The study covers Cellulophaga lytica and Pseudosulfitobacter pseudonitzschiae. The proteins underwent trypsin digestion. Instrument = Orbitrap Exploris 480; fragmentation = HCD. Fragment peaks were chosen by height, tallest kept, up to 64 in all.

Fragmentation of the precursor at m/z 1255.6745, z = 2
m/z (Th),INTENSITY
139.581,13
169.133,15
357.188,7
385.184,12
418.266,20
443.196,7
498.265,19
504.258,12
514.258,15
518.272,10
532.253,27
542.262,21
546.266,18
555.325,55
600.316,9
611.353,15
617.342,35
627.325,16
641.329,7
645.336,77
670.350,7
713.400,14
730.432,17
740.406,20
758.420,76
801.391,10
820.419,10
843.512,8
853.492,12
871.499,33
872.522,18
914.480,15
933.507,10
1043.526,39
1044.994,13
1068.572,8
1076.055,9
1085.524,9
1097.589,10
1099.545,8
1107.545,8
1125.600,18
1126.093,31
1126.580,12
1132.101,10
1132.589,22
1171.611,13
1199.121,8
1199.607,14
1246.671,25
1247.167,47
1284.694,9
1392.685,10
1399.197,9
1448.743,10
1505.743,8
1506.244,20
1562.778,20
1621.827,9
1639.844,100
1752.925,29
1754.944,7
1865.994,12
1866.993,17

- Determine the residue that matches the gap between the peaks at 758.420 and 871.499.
  The gap is 113.079, which matches leucine or isoleucine (L/I), residue mass 113.084.

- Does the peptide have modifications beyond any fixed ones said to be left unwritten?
  Nope.

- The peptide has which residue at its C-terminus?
  K = lysine.

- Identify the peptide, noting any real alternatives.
  IFGGGGGVILPEEIKELMDHGITK
P(correct): 0.99

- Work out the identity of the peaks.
  b(4)-18	357.188
y(4)	418.266
a(7)	518.272
b(7)	546.266
y(5)	555.325
a(8)	617.342
b(8)-18	627.325
b(8)	645.336
y(6)	670.350
b(9)-18	740.406
b(9)	758.420
y(7)	801.391
y(14)^2	820.419
a(10)	843.512
b(10)-18	853.492
b(10)	871.499
y(8)	914.480
y(16)^2	933.507
y(9)	1043.526
y(20)^2	1068.572
b(12)	1097.589
y(22)^2	1125.600
y(22)^2 iso1	1126.093
b(22)^2	1132.101
y(10)	1171.611
y(23)^2	1199.121
prec-18^2	1246.671
prec-17^2	1247.167
y(11)	1284.694
y(14)-18	1621.827
y(14)	1639.844
y(15)	1752.925
y(16)	1865.994
y(16) iso1	1866.993

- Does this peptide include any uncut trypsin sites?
  The missed-cleavage count is 1, with no cut after K15.

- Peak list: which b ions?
  b7, b8, b9, b10, b12 and b22.